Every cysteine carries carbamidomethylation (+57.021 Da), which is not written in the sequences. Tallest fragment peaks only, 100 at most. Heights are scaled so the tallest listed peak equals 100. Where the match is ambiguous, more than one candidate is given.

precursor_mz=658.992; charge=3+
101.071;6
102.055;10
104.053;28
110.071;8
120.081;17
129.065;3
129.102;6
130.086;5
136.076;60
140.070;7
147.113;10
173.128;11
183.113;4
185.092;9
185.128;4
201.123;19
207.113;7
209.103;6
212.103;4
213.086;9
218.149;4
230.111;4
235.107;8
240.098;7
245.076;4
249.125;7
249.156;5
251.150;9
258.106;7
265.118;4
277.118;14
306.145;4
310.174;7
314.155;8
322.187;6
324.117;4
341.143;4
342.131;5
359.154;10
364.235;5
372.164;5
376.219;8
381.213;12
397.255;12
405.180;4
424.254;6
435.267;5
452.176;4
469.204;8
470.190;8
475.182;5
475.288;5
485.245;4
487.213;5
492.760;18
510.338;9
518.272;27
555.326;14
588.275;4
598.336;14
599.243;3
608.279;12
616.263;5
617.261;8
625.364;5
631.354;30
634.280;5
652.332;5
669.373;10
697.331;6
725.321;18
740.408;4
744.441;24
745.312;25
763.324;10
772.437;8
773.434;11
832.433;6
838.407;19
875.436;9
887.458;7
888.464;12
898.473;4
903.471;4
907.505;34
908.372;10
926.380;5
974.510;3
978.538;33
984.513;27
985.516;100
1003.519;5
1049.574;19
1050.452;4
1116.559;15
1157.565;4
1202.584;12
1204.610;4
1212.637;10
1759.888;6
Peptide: QTEQFEYAAYIIHAYK (prob. 99%)
PTMs: none
Elemental formula: C93H131N21O27
Theoretical neutral mass: 1973.9523 Da
Explained intensity: 43%
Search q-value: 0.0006
Residues the ladder does not order: Q1-T2
Ion assignments: 147.113 [y1 +K], 310.174 [y2 +Y], 381.213 [y3 +A], 518.272 [y4 +H], 631.354 [y5 +I], 744.441 [y6 +I], 907.505 [y7 +Y], 978.538 [y8 +A], 1049.574 [y9 +A], 1212.637 [y10 +Y], 230.111 [b2 +QT], 359.154 [b3 +E], 487.213 [b4 +Q], 634.280 [b5 +F], 763.324 [b6 +E], 926.380 [b7 +Y], 129.102 [y1-H2O], 130.086 [y1-NH3], 212.103 [b2-H2O], 213.086 [b2-NH3], 341.143 [b3-H2O], 342.131 [b3-NH3], 469.204 [b4-H2O], 470.190 [b4-NH3], 617.261 [b5-NH3], 745.312 [b6-H2O], 908.372 [b7-H2O], 1050.452 [b9-H2O], 101.071 [a1], 306.145 [YAA internal], 322.187 [IHA internal], 364.235 [IIH internal], 372.164 [HAY internal], 435.267 [IIHA internal], 102.055 [E immonium], 110.071 [H immonium], 120.081 [F immonium], 136.076 [Y immonium]

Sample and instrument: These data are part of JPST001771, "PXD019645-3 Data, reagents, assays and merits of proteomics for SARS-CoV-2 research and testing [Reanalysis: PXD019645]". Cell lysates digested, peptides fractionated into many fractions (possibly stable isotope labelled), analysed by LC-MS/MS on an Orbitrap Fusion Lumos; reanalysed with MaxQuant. The enzyme used for digestion was trypsin. Measured on Orbitrap Fusion Lumos.